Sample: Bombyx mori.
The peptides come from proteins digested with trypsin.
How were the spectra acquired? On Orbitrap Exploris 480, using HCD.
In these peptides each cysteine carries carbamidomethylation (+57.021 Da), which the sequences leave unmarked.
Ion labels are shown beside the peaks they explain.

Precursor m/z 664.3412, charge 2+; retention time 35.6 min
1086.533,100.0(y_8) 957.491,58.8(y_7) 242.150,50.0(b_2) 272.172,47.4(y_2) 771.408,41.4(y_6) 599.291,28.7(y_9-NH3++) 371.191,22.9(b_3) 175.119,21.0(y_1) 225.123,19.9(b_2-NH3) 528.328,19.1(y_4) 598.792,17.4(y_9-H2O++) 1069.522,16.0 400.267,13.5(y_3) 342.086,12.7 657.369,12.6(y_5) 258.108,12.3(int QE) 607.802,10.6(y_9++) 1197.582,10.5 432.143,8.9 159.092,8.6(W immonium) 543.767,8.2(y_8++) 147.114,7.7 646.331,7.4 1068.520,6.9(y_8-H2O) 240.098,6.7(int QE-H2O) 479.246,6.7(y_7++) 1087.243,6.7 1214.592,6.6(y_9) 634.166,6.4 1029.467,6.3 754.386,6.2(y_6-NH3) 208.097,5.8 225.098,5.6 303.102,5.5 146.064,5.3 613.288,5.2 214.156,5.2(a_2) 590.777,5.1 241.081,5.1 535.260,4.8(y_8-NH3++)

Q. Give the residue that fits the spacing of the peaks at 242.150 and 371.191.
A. With a residue mass of 129.043, glutamate (E) matches the gap of 129.041.

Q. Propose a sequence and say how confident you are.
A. IQEWNEQKPR
Estimated confidence: high

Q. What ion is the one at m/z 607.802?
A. The peak at m/z 607.802 is assigned to y_9++, which represents the last 9 residues (QEWNEQKPR), charge 2+.

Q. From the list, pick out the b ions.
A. b2 and b3.